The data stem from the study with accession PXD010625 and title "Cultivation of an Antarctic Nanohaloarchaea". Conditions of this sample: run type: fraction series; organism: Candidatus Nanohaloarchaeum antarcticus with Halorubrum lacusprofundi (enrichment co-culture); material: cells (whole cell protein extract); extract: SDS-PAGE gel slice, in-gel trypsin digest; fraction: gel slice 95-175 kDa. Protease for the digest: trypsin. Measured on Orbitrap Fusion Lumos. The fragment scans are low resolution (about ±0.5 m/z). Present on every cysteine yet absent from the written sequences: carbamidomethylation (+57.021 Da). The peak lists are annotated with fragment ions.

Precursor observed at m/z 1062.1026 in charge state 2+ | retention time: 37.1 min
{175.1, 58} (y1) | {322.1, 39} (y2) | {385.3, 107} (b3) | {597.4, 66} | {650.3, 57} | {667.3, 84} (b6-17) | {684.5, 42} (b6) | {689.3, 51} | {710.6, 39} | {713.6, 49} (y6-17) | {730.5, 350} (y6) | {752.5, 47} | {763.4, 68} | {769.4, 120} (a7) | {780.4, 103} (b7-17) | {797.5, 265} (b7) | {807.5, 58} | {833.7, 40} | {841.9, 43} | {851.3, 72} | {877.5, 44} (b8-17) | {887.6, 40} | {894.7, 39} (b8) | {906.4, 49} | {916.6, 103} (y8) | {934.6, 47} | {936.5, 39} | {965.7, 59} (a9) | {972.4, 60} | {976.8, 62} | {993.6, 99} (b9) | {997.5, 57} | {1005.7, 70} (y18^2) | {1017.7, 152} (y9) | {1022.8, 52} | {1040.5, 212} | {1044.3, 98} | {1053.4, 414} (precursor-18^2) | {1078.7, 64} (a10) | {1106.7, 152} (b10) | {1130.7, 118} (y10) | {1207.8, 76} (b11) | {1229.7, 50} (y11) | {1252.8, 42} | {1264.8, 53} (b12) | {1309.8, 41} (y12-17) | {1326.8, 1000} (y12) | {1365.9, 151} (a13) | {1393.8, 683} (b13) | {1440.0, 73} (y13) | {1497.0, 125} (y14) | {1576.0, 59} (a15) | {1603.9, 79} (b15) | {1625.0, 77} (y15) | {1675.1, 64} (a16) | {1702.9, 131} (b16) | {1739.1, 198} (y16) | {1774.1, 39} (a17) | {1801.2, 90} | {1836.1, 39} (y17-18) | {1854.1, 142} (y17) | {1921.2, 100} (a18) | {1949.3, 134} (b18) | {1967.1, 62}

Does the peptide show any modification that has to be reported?
Negative.

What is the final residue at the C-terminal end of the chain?
Arginine, i.e. R.

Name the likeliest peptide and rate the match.
IRDNQGIPVITGEPIVVFR
Certainty: 0.99